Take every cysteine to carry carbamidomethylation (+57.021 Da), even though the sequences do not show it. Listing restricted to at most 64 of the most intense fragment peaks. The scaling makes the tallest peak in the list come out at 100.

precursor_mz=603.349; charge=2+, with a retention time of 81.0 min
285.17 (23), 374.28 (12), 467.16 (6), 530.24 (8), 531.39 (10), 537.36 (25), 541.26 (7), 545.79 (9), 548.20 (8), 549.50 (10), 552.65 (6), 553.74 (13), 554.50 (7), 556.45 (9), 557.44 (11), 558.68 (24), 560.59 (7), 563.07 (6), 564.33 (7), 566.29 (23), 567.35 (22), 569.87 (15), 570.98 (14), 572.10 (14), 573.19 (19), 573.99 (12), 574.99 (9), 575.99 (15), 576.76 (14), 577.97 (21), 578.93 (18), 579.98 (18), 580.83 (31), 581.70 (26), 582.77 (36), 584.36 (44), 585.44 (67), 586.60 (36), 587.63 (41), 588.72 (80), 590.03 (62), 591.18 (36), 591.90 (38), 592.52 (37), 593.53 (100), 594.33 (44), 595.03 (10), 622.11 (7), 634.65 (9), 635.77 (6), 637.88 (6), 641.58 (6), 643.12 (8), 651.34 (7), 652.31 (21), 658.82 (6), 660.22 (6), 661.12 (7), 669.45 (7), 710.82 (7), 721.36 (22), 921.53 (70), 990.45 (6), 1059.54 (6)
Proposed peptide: NGISLIAYNIK (secure)
Mods: none; Elemental formula: C55H92N14O16; Backbone bonds with an ion: 5 of 10; Protein match: Superkiller protein 3 (SKI3, P17883); Position in protein: 450-460; Order taken from the database: N1-I3, S4-L5, I6-A7, N9-I10
Annotated peaks: b3 = 285.17; y3 = 374.28; b5-H2O = 467.16; y4 = 537.36; b7-H2O = 651.34; b7-NH3 = 652.31; b7 = 669.45; y6 = 721.36; y8 = 921.53; b10 = 1059.54

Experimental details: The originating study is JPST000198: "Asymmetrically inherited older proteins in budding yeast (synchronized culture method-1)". The sample material stems from Saccharomyces cerevisiae. Conditions of this sample: material: daughter cells; treatment: alpha-factor synchronization; time: one cell cycle after G1 release; fraction: fraction 20. Protein digestion was performed with trypsin. The spectra were recorded on LTQ Orbitrap. Fragment masses are of low resolution, good to about 0.5 m/z.